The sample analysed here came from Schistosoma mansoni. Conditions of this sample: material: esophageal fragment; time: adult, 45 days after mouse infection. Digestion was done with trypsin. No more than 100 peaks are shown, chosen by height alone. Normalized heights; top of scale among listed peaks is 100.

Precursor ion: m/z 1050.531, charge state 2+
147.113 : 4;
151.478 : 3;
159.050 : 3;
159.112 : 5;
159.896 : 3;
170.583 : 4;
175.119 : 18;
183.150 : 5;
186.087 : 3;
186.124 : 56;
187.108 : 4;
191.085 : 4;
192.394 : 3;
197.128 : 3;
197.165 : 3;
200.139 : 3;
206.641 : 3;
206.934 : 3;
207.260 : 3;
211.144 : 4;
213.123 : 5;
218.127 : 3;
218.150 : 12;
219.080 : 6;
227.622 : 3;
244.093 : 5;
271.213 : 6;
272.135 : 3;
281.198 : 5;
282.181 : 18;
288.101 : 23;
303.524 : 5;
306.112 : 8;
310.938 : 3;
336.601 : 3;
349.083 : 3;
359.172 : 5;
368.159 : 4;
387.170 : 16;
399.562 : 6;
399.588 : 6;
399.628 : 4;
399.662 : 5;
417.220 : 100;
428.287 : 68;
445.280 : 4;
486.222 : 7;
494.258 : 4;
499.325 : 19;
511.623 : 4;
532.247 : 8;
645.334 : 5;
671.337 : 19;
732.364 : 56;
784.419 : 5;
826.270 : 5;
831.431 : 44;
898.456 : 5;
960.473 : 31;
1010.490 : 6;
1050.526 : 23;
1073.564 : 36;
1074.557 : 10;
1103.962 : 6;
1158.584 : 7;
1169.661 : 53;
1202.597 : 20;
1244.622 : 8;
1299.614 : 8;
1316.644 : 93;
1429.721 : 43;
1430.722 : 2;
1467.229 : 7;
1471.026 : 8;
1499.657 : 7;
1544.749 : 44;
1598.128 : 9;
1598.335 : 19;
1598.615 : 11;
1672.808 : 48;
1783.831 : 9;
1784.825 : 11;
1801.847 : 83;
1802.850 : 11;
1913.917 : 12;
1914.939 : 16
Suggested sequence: (+57.02)-KLEQDINELEVSLDGANR (fairly high)
Bonds covered: 15 of 17
Residues the ladder does not order: G15-N17
Fragment assignments: 175.119 is y1 | 417.220 is y4 | 532.247 is y5 | 645.334 is y6 | 732.364 is y7 | 831.431 is y8 | 960.473 is y9 | 1073.564 is y10 | 1202.597 is y11 | 1316.644 is y12 | 1429.721 is y13 | 1544.749 is y14 | 1672.808 is y15 | 1801.847 is y16 | 186.124 is b1 | 671.337 is b5 | 784.419 is b6 | 898.456 is b7 | 272.135 is y2-NH3 | 1299.614 is y12-NH3 | 1783.831 is y16-H2O | 281.198 is b2-H2O | 282.181 is b2-NH3 | 1010.490 is b8-NH3 | 271.213 is a2 | 1050.526 is p++ | 159.112 is internal VS-CO | 186.087 is internal AN | 187.108 is internal VS | 244.093 is internal QD | 486.222 is internal LEQD | 1430.722 is y13 13C | 1784.825 is y16-H2O 13C | 1802.850 is y16 13C